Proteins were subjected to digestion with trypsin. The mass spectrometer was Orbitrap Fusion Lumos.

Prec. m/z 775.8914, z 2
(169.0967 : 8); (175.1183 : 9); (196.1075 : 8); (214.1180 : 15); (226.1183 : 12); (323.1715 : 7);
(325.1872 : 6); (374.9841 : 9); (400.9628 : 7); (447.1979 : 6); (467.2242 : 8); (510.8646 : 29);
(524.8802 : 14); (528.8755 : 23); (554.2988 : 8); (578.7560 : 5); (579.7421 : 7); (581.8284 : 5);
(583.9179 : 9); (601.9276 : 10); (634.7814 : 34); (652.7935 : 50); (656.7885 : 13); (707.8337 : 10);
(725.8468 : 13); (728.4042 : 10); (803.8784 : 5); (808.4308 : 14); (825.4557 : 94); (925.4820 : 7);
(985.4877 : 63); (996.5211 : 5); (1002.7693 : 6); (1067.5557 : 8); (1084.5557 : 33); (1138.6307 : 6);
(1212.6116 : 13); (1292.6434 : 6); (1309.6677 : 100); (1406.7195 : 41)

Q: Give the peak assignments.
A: y1 +R (175.1183) | y7 (728.4042) | y8 +P (825.4557) | y9 +C(cam) (985.4877) | y10 +V (1084.5557) | y11 +Q (1212.6116) | y12 +P (1309.6677) | y13 +P (1406.7195) | b4 (467.2242) | y8-NH3 (808.4308) | y12-NH3 (1292.6434) | a2 (214.1180) | internal PA (169.0967) | internal PQ (226.1183) | internal PPQ (323.1715) | internal PQV (325.1872)

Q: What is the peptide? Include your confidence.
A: {"(cam)-SPPQVC(cam)PPASQVAR": "high, 85%"}

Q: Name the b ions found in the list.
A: b4.

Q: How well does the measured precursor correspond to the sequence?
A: theoretical_mz=775.8908; error=+0.7 ppm.

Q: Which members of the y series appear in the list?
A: y1, y7, y8, y9, y10, y11, y12 and y13.

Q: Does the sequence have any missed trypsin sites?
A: No.